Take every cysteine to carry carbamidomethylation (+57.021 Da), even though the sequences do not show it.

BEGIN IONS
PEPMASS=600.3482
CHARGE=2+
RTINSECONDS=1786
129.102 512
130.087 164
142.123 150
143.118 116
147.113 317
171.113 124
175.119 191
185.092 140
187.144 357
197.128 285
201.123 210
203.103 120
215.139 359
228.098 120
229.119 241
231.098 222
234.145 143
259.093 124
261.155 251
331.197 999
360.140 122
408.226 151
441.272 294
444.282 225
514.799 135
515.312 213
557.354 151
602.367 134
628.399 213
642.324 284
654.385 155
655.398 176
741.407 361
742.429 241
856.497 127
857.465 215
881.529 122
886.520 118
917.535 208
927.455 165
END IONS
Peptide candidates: {"ITEEVAIIPSK": "confident, 99%"}
Calculated mass: 1198.6809 Da | Mass error: +0.8 ppm | Measured neutral mass: 1198.682 Da
Annotated peaks: 331.197 (y3), 129.102 (y1-H2O), 215.139 (b2), 187.144 (a2), 147.113 (y1), 197.128 (b2-H2O), 444.282 (y4), 628.399 (y6), 130.087 (y1-NH3), 234.145 (y2), 360.140 (TEE internal)

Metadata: Experimental condition: organism: Plasmodium falciparum. Proteins were subjected to digestion with trypsin. How were the ions fragmented? By HCD.